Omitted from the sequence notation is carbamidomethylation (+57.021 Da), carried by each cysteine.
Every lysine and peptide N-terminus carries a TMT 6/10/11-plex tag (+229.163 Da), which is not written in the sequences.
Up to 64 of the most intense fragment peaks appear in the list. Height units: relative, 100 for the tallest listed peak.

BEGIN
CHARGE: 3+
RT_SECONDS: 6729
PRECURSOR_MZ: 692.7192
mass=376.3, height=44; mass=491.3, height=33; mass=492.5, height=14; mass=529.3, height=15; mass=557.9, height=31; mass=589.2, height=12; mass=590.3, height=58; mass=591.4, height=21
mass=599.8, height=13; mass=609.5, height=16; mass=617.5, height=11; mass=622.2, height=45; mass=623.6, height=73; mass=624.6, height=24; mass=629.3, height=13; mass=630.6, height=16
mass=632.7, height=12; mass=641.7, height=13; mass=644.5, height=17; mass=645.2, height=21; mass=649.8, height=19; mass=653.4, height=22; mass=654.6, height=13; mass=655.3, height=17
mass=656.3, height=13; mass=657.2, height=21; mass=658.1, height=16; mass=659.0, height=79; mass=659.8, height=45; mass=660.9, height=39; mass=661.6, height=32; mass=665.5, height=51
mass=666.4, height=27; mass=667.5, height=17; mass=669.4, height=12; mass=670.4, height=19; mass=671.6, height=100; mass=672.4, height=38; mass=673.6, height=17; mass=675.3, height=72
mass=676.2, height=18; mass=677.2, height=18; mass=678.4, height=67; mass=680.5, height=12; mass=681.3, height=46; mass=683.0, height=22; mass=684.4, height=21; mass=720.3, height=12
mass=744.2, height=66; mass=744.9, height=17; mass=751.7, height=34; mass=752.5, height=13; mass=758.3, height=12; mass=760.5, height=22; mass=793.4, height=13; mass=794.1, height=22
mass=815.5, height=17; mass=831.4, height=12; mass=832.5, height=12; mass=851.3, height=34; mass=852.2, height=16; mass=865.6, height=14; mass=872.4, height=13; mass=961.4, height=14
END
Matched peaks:
376.3 → y1 +K
491.3 → y2 +D
590.3 → y3 +V
760.5 → y5 +AV
831.4 → y6 +A
529.3 → b8^2
557.9 → b9^2 +G
623.6 → b10^2 +M
659.0 → b11^2 +A
744.2 → b13^2 +AV
793.4 → b14^2 +V
851.3 → b15^2 +D
492.5 → y2 M+1
591.4 → y3 M+1
Peptide: RAAQLCGAGMAAVVDK
Probability: 98%
Modified residues: only the fixed ones
Chemical formula: C82[13C]8H156N24[15N]2O25S2
Error: -1.3 ppm
Source protein: Hexokinase-2 (Hk2, O08528)
Precursor neutral mass: 2075.136 Da
Order not fixed by the main ion series: R1-A8, A12-V13

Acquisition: The sample derives from Mus musculus. enzyme=trypsin. Fragmentation was carried out by CID, with Orbitrap Fusion Lumos as the instrument. The fragment scans are low resolution (about ±0.5 m/z).